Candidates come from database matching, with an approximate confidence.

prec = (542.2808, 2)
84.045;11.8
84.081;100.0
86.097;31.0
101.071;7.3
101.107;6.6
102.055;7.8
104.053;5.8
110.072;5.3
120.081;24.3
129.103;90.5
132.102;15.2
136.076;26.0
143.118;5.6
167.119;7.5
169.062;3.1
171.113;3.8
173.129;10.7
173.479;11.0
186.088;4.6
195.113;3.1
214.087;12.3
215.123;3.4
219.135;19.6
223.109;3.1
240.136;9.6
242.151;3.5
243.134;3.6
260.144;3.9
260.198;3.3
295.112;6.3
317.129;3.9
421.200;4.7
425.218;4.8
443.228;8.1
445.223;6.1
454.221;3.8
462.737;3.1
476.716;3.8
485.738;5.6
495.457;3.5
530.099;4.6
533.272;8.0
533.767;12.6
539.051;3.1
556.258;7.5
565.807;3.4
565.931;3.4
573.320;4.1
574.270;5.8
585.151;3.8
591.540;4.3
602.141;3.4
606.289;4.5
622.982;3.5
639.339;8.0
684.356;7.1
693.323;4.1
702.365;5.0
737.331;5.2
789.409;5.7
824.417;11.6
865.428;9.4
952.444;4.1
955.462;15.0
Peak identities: 84.045 immonium E-H2O, 84.081 immonium K-NH3, 86.097 immonium L/I, 101.071 immonium Q, 101.107 a1+, 102.055 immonium E, 104.053 immonium M, 132.102 y1+, 136.076 immonium Y, 219.135 y2+, 260.144 b2+, 317.129 MGQ internal, 443.228 GQKE internal, 445.223 b4+, 533.272 precursor-H2O++, 533.767 precursor-NH3++, 573.320 b5+, 639.339 y5+, 684.356 b6-H2O+, 702.365 b6+, 824.417 y7+, 865.428 b7+, 955.462 y8+
Likeliest peptide: KMGQKEYSI
How sure: 99%
Modifications: none
Chemical formula: C47H78N12O15S
Share of listed intensity explained: 52%
Residues whose order the peaks leave open: G3-Q4

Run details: Organism: Homo sapiens. Sample conditions: run type: fraction series; strain: SK-N-MC expressing HLA-A*02:01; material: cells; health: Ewing sarcoma; treatment: interferon gamma; dose: 100 IU/mL; time: 24 h; extract: HLA class I peptides (bb7.2 immunoprecipitation); fraction: 4. The experiment did not involve protease digestion of the sample. Instrument: Orbitrap Fusion (fragmentation by HCD).